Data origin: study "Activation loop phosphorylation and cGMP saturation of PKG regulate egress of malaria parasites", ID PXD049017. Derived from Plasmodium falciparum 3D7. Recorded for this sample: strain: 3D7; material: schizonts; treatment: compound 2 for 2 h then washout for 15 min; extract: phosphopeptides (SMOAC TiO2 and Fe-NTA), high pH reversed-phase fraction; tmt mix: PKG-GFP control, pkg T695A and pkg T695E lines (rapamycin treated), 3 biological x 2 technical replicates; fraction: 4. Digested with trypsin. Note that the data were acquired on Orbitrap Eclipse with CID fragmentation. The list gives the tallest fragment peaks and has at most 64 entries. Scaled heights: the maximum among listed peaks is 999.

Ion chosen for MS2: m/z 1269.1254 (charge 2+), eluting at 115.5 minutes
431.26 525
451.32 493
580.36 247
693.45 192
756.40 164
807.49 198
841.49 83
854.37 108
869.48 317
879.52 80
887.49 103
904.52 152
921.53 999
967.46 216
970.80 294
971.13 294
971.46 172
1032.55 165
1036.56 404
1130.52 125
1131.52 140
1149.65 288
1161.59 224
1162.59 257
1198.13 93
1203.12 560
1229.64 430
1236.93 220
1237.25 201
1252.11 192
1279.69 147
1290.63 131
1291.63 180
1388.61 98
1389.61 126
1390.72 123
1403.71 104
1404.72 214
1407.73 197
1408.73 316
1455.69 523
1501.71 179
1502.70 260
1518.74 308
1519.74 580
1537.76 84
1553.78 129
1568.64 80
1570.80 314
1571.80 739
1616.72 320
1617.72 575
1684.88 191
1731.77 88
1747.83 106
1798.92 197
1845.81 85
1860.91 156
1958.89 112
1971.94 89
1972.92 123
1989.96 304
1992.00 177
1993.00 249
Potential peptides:
1) [+304.2071]-GS[+79.9663]PNNIYEELDNNLEK[+304.2071]	99%
Molecular formula: C94[13C]14H172N23[15N]4O40P; Calculated monoisotopic mass: 2536.2344 Da; Share of listed intensity explained: 54%; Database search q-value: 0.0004; Species: Plasmodium falciparum; Measured neutral mass: 2536.236 Da; Order not shown by the fragments: G1-N5
Ions assigned:
431.26: b2-H3PO4
451.32: y1
580.36: y2
693.45: y3
756.40: b5-H3PO4
807.49: y4
854.37: b5
869.48: b6-H3PO4
904.52: y5-NH3
921.53: y5
967.46: b6
1032.55: b7-H3PO4
1036.56: y6
1130.52: b7
1131.52: b7 13C
1149.65: y7
1161.59: b8-H3PO4
1162.59: b8-H3PO4 13C
1290.63: b9-H3PO4
1291.63: b9-H3PO4 13C
1388.61: b9
1389.61: b9 13C
1403.71: b10-H3PO4
1407.73: y9
1408.73: y9 13C
1518.74: b11-H3PO4
1553.78: y10-NH3
1570.80: y10
1616.72: b11
1617.72: b11 13C
1992.00: y14-NH3
1993.00: y14-NH3 13C